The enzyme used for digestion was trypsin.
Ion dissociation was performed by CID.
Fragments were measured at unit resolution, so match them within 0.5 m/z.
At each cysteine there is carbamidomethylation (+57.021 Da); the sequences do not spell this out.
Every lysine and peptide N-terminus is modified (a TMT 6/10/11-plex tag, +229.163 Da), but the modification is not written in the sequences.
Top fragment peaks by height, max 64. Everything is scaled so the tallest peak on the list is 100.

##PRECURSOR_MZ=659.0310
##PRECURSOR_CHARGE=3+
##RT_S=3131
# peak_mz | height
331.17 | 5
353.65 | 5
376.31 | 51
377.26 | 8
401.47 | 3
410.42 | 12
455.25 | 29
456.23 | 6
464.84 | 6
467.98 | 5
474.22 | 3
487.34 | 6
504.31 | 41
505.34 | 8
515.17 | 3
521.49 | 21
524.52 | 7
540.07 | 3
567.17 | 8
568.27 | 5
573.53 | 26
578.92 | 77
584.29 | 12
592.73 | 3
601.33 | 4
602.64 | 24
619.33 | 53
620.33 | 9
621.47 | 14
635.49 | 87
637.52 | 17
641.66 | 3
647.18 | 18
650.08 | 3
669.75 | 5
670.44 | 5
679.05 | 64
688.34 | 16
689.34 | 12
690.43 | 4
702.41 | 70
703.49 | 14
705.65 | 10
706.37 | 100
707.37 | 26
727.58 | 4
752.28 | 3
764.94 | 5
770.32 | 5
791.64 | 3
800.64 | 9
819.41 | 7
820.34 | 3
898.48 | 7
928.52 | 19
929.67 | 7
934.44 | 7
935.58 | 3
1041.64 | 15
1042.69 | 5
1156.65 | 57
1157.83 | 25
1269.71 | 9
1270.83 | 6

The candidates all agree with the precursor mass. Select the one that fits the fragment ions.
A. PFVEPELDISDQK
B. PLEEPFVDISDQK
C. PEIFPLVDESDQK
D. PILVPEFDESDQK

It is A, PFVEPELDISDQK.

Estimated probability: 0.99
Explained peaks:
| m/z | ion |
|---|---|
| 376.31 | y1 |
| 377.26 | y1+i |
| 410.42 | y5²⁺ |
| 464.84 | b6²⁺ |
| 467.98 | y6²⁺ |
| 474.22 | b2 |
| 487.34 | y2-NH3 |
| 504.31 | y2 |
| 505.34 | y2+i |
| 521.49 | b7²⁺ |
| 524.52 | y7²⁺ |
| 573.53 | b3 |
| 578.92 | b8²⁺ |
| 601.33 | y3-H2O |
| 619.33 | y3 |
| 620.33 | y3+i |
| 635.49 | b9²⁺ |
| 637.52 | y9²⁺ |
| 679.05 | b10²⁺ |
| 688.34 | y4-H2O |
| 702.41 | b4 |
| 703.49 | b4+i |
| 706.37 | y4 |
| 707.37 | y4+i |
| 727.58 | b11-H2O²⁺ |
| 800.64 | b12²⁺ |
| 819.41 | y5 |
| 820.34 | y5+i |
| 928.52 | b6 |
| 929.67 | b6+i |
| 934.44 | y6 |
| 935.58 | y6+i |
| 1041.64 | b7 |
| 1042.69 | b7+i |
| 1156.65 | b8 |
| 1157.83 | b8+i |
| 1269.71 | b9 |
| 1270.83 | b9+i |